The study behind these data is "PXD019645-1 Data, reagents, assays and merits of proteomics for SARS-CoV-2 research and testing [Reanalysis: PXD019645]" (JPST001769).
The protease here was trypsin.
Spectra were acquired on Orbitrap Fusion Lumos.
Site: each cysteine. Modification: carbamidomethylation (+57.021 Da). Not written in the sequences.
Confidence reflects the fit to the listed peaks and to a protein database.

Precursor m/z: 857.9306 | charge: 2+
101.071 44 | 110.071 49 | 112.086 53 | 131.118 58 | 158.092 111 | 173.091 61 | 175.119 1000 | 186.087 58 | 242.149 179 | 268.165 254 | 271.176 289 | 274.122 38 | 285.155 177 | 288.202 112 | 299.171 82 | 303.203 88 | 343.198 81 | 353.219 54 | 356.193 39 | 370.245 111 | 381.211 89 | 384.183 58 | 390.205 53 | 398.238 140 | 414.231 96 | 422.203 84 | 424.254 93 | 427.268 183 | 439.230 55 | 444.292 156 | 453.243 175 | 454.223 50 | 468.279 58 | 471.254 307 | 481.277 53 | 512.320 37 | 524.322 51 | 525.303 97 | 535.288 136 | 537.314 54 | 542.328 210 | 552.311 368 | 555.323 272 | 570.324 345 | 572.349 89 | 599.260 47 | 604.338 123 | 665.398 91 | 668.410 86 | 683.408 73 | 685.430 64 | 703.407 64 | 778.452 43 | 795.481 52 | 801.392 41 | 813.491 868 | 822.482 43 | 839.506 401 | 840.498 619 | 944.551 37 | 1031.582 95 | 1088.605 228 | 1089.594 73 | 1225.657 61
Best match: LCTDHGSQLVTITNR, 0.99
Chemical formula: C70H119N23O25S
Theoretical neutral mass: 1713.8468 Da
Precursor error: -0.1 ppm
Explained intensity: 21%
Cleavages seen: 10 of 14
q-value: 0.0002
Precursor neutral mass: 1713.847 Da
Annotated peaks: 175.119 is y1; 1088.605 is y10; 604.338 is y5; 158.092 is y1-17; 1031.582 is y9; 703.407 is y6; 1225.657 is y11; 112.086 is imm R-17; 390.205 is y3; 110.071 is imm H; 101.071 is imm Q; 801.392 is y14^2+; 274.122 is b2; 944.551 is y8